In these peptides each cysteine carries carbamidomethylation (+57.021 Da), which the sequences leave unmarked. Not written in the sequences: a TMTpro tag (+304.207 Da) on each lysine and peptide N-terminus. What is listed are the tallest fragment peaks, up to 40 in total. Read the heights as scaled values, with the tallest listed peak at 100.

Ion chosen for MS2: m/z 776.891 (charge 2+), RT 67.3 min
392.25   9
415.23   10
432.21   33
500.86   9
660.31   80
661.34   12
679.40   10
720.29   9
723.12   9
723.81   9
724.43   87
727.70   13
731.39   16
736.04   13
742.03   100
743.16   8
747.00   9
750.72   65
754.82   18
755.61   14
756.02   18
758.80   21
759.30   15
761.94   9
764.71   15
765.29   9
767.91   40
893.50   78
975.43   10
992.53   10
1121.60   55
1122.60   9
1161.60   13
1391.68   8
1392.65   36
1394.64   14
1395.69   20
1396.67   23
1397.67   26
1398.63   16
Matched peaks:
y5	660.31
b5	893.50
b7	1121.60
precursor-H2O(2+)	767.91
y3	432.21
y9	1161.60
y3-NH3	415.23
b6	992.53
y8	975.43
b3	679.40
b7 M+1	1122.60
b1	392.25
Top candidate: SWTVDVEPCR 0.99
Mods: only the fixed ones
Molecular formula: C61[13C]7H106N16[15N]2O21S
Share of listed intensity explained: 37%
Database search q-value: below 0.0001
Taxon: Streptomyces formicae
Observed mass: 1551.767 Da
Residues the ladder does not order: V4-D5, P8-R10

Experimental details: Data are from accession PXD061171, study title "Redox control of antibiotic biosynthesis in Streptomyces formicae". Sample source (organism): Streptomyces formicae. Experimental condition: material: whole-cell biomass; medium: SFM agar; time: 5 days growth. Protein cleavage by trypsin. Spectra from Orbitrap Eclipse, fragmentation method CID. The fragment scans are low resolution (about ±0.5 m/z).